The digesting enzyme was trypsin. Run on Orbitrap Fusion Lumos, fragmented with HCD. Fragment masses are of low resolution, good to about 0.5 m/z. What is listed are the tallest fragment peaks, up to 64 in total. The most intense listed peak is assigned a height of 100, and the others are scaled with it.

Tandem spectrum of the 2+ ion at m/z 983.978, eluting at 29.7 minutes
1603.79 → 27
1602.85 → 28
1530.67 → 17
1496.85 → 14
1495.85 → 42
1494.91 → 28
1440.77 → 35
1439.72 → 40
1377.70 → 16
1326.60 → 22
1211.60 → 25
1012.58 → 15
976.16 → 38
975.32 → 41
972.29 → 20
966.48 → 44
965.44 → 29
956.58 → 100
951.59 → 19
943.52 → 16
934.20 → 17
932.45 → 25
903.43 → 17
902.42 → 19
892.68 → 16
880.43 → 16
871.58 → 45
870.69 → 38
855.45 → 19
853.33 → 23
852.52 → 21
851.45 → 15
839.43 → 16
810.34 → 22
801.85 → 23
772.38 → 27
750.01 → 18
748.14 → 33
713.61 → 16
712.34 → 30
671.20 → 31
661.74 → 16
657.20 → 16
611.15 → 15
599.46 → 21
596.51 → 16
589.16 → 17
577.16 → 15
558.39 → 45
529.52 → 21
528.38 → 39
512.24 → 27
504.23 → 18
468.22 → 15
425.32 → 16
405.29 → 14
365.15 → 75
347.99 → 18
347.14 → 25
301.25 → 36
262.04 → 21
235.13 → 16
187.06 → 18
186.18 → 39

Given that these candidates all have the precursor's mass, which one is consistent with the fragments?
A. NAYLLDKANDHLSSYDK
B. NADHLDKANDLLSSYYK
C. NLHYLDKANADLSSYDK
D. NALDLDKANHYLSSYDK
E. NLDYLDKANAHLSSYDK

The answer is C.

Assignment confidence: very strong
Fragment assignments: 365.15: b3, 975.32: precursor-H2O^2, 1439.72: y13, 528.38: b4, 870.69: y15^2, 1440.77: y13+i, 712.34: y6, 1602.85: y14, 1603.79: y14+i, 512.24: y4, 1211.60: y11, 347.14: b3-H2O, 801.85: y14^2, 810.34: y7-NH3, 1326.60: y12, 262.04: y2, 880.43: y8-H2O, 425.32: y3, 1012.58: y9